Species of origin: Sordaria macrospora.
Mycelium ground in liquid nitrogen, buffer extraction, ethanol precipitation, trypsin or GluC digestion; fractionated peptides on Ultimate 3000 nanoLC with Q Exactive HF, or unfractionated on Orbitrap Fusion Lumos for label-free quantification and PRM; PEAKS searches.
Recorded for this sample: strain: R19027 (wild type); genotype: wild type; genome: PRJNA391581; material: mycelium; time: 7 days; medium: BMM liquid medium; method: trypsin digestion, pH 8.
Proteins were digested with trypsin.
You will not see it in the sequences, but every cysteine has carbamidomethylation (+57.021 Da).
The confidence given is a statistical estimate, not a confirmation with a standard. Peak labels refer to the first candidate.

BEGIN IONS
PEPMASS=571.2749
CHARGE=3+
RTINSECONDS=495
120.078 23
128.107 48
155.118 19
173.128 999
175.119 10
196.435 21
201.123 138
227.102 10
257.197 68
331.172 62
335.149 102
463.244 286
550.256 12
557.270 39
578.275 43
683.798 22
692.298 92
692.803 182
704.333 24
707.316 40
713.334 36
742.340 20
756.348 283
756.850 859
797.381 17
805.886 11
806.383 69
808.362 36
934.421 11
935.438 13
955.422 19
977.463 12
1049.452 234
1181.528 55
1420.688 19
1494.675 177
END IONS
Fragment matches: 463.244 -> y3 +CRK, 578.275 -> y4 +D, 707.316 -> y5 +E, 808.362 -> y6 +T, 955.422 -> y7 +F, 1181.528 -> y9 +PE, 756.348 -> y12^2 +SSR, 805.886 -> y13^2 +V, 201.123 -> b2 +TV, 1494.675 -> y12-17, 797.381 -> y13-17^2, 173.128 -> a2, 227.102 -> int. PE, 331.172 -> int. SSR, 120.078 -> immonium F
Top hit: TVSSRPEFTEDCRK
Estimated probability: 0.99
Modified residues: only the fixed ones; Monoisotopic mass: 1710.7995 Da; Explained intensity: 53%; Bond coverage: 8 of 13; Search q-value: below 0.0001; Protein: Peptidase M20 dimerisation domain-containing protein (SMACR_03339, A0A8S8ZIS1); Protein positions: 613-626; Protein's organism: Sordaria macrospora